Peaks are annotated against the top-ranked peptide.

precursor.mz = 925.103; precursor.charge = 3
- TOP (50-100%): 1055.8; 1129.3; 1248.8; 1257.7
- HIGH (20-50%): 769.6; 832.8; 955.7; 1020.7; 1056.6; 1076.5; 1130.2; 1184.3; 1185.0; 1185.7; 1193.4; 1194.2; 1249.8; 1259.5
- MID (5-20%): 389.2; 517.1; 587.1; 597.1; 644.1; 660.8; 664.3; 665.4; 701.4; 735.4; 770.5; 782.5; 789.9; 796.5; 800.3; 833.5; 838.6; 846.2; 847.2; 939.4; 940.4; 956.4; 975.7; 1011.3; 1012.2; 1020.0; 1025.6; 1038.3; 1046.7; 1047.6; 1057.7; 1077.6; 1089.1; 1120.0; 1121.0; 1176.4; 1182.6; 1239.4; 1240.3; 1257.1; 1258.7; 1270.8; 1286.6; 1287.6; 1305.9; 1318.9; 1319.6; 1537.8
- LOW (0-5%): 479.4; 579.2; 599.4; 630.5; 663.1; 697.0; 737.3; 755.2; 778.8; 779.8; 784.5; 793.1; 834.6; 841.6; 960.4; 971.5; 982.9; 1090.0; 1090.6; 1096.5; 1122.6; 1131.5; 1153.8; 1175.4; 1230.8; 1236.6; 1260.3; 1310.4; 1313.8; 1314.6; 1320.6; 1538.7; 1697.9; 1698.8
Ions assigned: 597.1 y5 | 939.4 y8 +LND | 1076.5 y9 +H | 1286.6 y11 +PI | 1537.8 y13 +HN | 769.6 y13²⁺ | 955.7 y17²⁺ | 1020.0 y18²⁺ +E | 1055.8 y19²⁺ +A | 1129.3 y20²⁺ +F | 1193.4 y21²⁺ +Q | 1257.1 y22²⁺ +Q | 838.6 y22³⁺ | 1313.8 y23²⁺ +I | 389.2 b3 +M(+15.99)IQ | 517.1 b4 +Q | 664.3 b5 +F | 735.4 b6 +A | 1236.6 b11 | 1697.9 b15 | 1089.1 b19²⁺ | 579.2 y5-H2O | 1120.0 y20-H2O²⁺ | 1184.3 y21-H2O²⁺ | 940.4 y8 iso1 | 1077.6 y9 iso1 | 1287.6 y11 iso1 | 1538.7 y13 iso1 | 1698.8 b15 iso1
Likeliest peptide: M(+15.99)IQQFAELSGDHNPIHLNDEYASK
Probability correct: 0.99
Modifications: oxidation on M1
Formula: C120H181N33O41S
Intensity explained: 43%
Bond coverage: 12 of 23
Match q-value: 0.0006
From protein: Protein dehydratase (B9G79_14660, A0A1Z3NB62)
Protein positions: 21-44
Observed mass: 2772.287 Da
Residues the ladder does not order: L8-D11, H12-N13, P14-I15, L17-D19, E20-K24

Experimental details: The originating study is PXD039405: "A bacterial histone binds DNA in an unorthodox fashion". Sample details: organism: Bdellovibrio bacteriovorus; material: cells; extract: sucrose gradient top fraction (soluble cytosolic proteins); method: LTQ Orbitrap Velos, CID, 120 min stepped gradient. Proteins were cut into peptides with trypsin. MS/MS fragmentation: CID. MS2 resolution: low (0.5 m/z tolerance).